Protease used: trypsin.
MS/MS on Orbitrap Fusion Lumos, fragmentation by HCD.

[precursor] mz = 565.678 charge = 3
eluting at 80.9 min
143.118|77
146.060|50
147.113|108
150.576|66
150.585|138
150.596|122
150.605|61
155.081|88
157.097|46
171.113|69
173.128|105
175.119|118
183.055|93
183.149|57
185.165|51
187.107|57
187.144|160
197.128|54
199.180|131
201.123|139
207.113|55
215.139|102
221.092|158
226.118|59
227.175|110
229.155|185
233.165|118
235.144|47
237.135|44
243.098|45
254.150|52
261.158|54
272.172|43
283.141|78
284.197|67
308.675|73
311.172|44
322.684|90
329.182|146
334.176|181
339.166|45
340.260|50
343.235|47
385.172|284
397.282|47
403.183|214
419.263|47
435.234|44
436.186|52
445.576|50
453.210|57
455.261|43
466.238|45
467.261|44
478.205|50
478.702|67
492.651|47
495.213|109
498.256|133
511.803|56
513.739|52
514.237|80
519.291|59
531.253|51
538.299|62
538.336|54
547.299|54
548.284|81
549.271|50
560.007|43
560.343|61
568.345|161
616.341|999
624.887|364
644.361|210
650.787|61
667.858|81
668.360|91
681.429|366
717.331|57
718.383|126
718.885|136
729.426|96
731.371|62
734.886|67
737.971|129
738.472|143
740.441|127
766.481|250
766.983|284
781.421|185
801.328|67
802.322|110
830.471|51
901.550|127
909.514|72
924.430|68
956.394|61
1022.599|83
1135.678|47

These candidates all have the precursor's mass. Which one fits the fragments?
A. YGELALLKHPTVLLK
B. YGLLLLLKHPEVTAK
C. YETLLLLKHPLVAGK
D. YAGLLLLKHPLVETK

(B)

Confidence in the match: 0.99
Peak labels:
y1	147.113
y2-NH3	201.123
b2	221.092
GLL internal	284.197
y6 2+	322.684
b3	334.176
LLL internal	340.260
GLLL internal	397.282
y8 2+	455.261
PEVTA internal	498.256
y9 2+	511.803
precursor-NH3 3+	560.007
b5	560.343
y10 2+	568.345
y11 2+	624.887
y6	644.361
y12 2+	681.429
y13 2+	737.971
y13 2+ M+1	738.472
y14 2+	766.481
y14 2+ M+1	766.983
y7	781.421
y8	909.514
y9	1022.599
y10	1135.678